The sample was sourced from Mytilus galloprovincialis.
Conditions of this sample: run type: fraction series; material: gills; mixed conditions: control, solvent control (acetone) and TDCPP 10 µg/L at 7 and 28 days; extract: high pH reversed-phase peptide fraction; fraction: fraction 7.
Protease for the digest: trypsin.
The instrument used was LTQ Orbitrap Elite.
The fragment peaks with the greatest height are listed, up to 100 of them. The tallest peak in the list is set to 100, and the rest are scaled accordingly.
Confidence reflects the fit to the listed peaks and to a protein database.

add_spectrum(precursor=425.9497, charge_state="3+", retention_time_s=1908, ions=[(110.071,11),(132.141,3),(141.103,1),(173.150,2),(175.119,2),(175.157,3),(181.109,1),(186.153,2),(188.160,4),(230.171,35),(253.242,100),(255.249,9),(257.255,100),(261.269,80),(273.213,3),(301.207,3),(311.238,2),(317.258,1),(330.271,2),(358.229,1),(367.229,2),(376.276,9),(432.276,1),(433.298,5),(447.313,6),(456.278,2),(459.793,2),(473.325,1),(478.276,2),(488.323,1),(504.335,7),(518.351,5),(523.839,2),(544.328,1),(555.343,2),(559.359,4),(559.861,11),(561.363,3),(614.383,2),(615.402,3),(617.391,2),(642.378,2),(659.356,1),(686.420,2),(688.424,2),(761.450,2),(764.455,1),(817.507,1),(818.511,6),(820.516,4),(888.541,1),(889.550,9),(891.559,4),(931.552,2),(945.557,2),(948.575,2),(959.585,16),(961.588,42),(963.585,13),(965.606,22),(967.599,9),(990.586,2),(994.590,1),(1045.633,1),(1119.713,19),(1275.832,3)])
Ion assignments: {"y1 +K[+229.1629]": 376.276, "y2 +G": 433.298, "y3 +A": 504.335, "y6(2+) +GGK[+229.1629]": 488.323, "b1 +[+229.1629]-A": 301.207, "b2 +G": 358.229, "a1": 273.213, "precursor": 1275.832, "cleaved tag": 230.171}
Proposed sequence: [+229.1629]-AGGK[+229.1629]AGK[+229.1629]
Match confidence: fairly confident, 90%
Modified residues: a TMT 6/10/11-plex tag on the N-terminus, a TMT 6/10/11-plex tag on K4 and a TMT 6/10/11-plex tag on K7
Calculated monoisotopic mass: 1274.8279 Da
Backbone bonds with an ion: 5 of 6
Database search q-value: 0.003
Observed mass: 1274.827 Da